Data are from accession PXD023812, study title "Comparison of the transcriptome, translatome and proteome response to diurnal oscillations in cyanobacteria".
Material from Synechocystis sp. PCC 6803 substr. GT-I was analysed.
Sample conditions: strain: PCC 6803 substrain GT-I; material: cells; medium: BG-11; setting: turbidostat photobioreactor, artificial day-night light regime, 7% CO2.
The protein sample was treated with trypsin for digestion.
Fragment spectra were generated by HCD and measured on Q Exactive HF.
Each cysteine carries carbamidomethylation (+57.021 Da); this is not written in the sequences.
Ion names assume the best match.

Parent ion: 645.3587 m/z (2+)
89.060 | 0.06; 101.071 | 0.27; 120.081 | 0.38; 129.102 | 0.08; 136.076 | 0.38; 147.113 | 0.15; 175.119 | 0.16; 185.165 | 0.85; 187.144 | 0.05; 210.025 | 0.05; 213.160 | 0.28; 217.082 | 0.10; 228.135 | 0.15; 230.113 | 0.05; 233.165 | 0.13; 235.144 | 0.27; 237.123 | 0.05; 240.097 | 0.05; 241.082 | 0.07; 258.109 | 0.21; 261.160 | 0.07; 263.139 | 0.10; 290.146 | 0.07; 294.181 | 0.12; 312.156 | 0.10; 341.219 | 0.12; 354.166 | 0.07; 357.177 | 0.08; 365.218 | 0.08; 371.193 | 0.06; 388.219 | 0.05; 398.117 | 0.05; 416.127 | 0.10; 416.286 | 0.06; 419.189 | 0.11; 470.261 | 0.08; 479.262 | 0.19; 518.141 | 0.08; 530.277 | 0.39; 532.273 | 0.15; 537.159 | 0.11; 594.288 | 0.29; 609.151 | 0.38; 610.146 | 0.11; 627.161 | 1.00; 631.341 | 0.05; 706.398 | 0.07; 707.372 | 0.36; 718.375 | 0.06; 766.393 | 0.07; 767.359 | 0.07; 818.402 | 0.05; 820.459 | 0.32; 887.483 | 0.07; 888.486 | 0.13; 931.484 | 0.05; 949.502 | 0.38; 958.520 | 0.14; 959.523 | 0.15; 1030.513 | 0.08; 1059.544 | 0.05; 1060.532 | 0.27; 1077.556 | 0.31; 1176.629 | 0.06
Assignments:
imm. Q 101.07
imm. F 120.08
y1-H2O+ 129.10
y1+ 147.11
a2+ 185.17
b2+ 213.16
internal VQ 228.14
internal QE-CO 230.11
internal QE-H2O 240.10
internal QE 258.11
y2+ 294.18
b3+ 341.22
internal VQE 357.18
y3+ 365.22
internal QEL 371.19
b4+ 470.26
y4+ 479.26
y9-H2O++ 530.28
y5+ 594.29
y6+ 707.37
y7+ 820.46
y8-H2O+ 931.48
y8+ 949.50
y9-H2O+ 1059.54
y9-NH3+ 1060.53
y9+ 1077.56
y10+ 1176.63
Interpretation: IVQELLDNAFK - secure
Modifications: none | Molecular formula: C59H96N14O18 | Monoisotopic mass: 1288.7027 Da | Mass error: +0.1 ppm | Intensity explained: 54% | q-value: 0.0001 | Precursor neutral mass: 1288.703 Da | Order not fixed by the main ion series: none